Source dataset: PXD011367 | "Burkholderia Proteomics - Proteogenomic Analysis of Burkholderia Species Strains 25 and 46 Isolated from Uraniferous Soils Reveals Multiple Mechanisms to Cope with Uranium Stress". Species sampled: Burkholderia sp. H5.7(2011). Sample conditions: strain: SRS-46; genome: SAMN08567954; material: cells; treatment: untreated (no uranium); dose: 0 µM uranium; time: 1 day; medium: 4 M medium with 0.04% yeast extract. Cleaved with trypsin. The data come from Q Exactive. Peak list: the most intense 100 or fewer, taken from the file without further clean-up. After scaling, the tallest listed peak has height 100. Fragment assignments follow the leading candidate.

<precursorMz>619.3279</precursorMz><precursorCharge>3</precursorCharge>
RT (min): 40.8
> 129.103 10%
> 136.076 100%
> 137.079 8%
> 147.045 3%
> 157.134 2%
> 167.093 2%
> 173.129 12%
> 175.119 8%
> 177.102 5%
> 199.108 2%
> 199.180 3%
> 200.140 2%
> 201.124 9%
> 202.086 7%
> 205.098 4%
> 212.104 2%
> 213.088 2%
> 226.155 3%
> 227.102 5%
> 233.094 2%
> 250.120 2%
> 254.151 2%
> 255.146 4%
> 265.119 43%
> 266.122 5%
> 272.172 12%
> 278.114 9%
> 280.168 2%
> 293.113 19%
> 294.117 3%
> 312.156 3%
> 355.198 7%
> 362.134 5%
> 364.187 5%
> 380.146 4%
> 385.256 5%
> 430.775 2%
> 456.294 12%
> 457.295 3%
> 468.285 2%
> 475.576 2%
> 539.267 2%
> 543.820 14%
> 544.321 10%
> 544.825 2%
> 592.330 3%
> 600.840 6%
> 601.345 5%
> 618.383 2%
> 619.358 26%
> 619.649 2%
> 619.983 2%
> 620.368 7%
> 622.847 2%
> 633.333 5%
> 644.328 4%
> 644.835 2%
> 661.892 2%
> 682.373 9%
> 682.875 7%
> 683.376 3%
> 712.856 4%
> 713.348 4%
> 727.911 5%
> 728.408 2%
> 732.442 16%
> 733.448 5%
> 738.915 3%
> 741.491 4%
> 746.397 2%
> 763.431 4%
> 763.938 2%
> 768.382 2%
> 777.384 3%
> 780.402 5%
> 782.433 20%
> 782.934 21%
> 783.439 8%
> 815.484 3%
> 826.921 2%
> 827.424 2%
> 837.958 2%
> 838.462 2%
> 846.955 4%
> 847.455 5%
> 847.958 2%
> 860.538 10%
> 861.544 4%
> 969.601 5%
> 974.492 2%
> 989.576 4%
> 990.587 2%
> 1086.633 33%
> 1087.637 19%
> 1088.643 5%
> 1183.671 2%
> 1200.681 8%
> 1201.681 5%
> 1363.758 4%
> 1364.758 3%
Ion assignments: imm. Y = 136.076, a2+ = 265.119, y9+ = 1086.633, y13++ iso1 = 782.934, y13++ = 782.433, b2+ = 293.113, y9+ iso1 = 1087.637, y6+ = 732.442, y9++ = 543.820, y4+ = 456.294, y2+ = 272.172, SI-CO internal = 173.129, y7+ = 860.538, y9++ iso1 = 544.321, y11++ = 682.373, SI internal = 201.124, YN internal = 278.114, y1+ = 175.119, imm. Y iso1 = 137.079, y10+ = 1200.681, y13++ iso2 = 783.439, y11++ iso1 = 682.875, PEK internal = 355.198, y10++ = 600.840, a2+ iso1 = 266.122, y10++ iso1 = 601.345, b3-H2O+ = 362.134, y6+ iso1 = 733.448, y9+ iso2 = 1088.643, SIY internal = 364.187, PE internal = 227.102, y14++ iso1 = 847.455, y10+ iso1 = 1201.681, y3+ = 385.256, y14++ = 846.955, y8+ = 989.576, y7+ iso1 = 861.544, y2-NH3+ = 255.146, b3+ = 380.146, y12++ = 738.915, y10-NH3++ = 592.330, y4+ iso1 = 457.295, y11++ iso2 = 683.376, b2+ iso1 = 294.117, PE-CO internal = 199.108, YN-CO internal = 250.120, PEKL internal = 468.285, y8+ iso1 = 990.587, NP internal = 212.104, y14++ iso2 = 847.958, y9++ iso2 = 544.825, y7++ = 430.775
Proposed peptide: YESIYNPEKLYAIPR
Confidence: 0.99
Mods: none; Mass error: +5.5 ppm; Bonds covered: 13 of 14; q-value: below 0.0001; Precursor neutral mass: 1854.962 Da; Order taken from the database: L10-Y11